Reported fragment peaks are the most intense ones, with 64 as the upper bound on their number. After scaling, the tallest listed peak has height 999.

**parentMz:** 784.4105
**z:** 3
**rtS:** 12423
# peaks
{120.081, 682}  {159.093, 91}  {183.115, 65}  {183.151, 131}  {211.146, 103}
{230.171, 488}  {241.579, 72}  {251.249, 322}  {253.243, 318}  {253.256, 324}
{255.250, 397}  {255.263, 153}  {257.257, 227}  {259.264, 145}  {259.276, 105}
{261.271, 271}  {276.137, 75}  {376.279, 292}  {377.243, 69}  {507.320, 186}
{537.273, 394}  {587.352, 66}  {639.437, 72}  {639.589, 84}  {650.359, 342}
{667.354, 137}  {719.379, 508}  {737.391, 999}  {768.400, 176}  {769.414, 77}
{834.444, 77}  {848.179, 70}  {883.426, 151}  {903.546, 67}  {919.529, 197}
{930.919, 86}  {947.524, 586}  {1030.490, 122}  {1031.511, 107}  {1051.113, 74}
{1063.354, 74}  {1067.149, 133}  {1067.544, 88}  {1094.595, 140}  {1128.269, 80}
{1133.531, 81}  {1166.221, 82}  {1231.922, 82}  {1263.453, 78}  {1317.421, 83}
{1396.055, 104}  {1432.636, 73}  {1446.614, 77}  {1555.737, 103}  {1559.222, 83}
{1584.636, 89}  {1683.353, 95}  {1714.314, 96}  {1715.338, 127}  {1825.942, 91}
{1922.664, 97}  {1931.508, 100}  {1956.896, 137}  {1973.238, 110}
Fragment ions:
| m/z | ion |
|---|---|
| 376.279 | y1 |
| 507.320 | y2 |
| 667.354 | y3 |
| 768.400 | y4 |
| 883.426 | y5 |
| 1030.490 | y6 |
| 377.243 | b1 |
| 537.273 | b2 |
| 650.359 | b3 |
| 737.391 | b4 |
| 834.444 | b5 |
| 947.524 | b6 |
| 1094.595 | b7 |
| 719.379 | b4-H2O |
| 919.529 | a6 |
| 183.151 | int(PI-CO) |
| 211.146 | int(PI) |
| 276.137 | int(FQ) |
| 120.081 | Imm-F |
| 230.171 | intact tag |
Candidate: [TMT6plex]-FC[Carbamidomethyl]LSPIFQVFDTC[Carbamidomethyl]MK[TMT6plex]
Reliability: 99%
Modifications: a TMT 6/10/11-plex tag on the N-terminus, carbamidomethylation on C2, carbamidomethylation on C13 and a TMT 6/10/11-plex tag on K15
Chemical formula: C102[13C]8H169N21[15N]2O27S3
Error: +7.1 ppm
Bonds covered: 13 of 14
Protein match: Elongation factor 2 (MGAL_10B026869, A0A8B6EYD8)
Protein positions: 276-290
Protein's organism: Mytilus galloprovincialis
Precursor neutral mass: 2350.210 Da
Residues the ladder does not order: Q8-V9

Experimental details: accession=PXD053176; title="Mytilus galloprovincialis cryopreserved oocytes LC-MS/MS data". Sample origin: Mytilus galloprovincialis. Experimental condition: material: oocytes; multiplexed conditions: seawater control, DMSO 1.5 M, ethylene glycol 1.5 M, each cryoprotectant with flash freezing or monitored slow freezing; fraction: 8. The digesting enzyme was trypsin. Source instrument: LTQ Orbitrap Elite.